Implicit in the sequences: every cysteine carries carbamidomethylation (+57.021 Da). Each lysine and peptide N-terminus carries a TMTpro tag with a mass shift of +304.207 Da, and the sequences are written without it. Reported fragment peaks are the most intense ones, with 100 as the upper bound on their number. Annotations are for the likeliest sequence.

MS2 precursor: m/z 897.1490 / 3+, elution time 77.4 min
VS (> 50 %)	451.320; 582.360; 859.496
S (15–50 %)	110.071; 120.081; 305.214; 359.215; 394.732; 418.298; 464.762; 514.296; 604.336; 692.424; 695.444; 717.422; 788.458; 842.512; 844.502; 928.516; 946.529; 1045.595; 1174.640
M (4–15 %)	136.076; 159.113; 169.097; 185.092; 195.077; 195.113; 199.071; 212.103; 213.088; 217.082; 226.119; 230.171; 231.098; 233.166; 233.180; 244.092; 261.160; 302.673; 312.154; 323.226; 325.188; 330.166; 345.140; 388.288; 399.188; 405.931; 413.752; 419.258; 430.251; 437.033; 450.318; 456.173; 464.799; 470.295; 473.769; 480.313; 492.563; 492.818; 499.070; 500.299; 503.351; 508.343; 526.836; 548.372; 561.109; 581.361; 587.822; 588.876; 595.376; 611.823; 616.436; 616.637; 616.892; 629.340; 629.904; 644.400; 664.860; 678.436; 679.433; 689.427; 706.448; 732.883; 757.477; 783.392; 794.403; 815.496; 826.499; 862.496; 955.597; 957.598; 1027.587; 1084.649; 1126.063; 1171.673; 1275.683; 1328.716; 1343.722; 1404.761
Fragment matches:
| m/z | ion |
|---|---|
| 451.320 | y1 +K |
| 582.360 | y2 +M |
| 695.444 | y3 +L |
| 842.512 | y4 +F |
| 955.597 | y5 +L |
| 1084.649 | y6 +E |
| 1171.673 | y7 +S |
| 1343.722 | y9 +GD |
| 419.258 | b1 +N |
| 604.336 | b3 +GQ |
| 717.422 | b4 +L |
| 788.458 | b5 +A |
| 859.496 | b6 +A |
| 946.529 | b7 +S |
| 1045.595 | b8 +V |
| 1174.640 | b9 +E |
| 1275.683 | b10 +T |
| 928.516 | b7-H2O |
| 1027.587 | b8-H2O |
| 1328.716 | b11-H2O |
| 689.427 | a4 |
| 199.071 | internal-SE-H2O |
| 213.088 | internal-ET-H2O |
| 217.082 | internal-SE |
| 231.098 | internal-ET |
| 233.166 | internal-LF-CO |
| 244.092 | internal-AGD |
| 261.160 | internal-LF |
| 312.154 | internal-VET-H2O |
| 330.166 | internal-VET |
| 345.140 | internal-TAGD |
| 120.081 | imm. F |
| 305.214 | tag ion |
Match: NGQLAASVETAGDSELFLMK - 0.99
PTMs: only the fixed ones | Calculated mass: 2688.4290 Da | Explained intensity: 57% | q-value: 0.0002 | Source protein: Fascin (FSCN1, Q16658) | Observed mass: 2688.425 Da | Order not fixed by the main ion series: G2-Q3, G12-D13

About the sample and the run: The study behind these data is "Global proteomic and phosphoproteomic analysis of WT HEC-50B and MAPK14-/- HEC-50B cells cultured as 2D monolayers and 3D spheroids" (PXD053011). organism=Homo sapiens. For digestion, trypsin was used. Instrument = Orbitrap Exploris 480; fragmentation = HCD.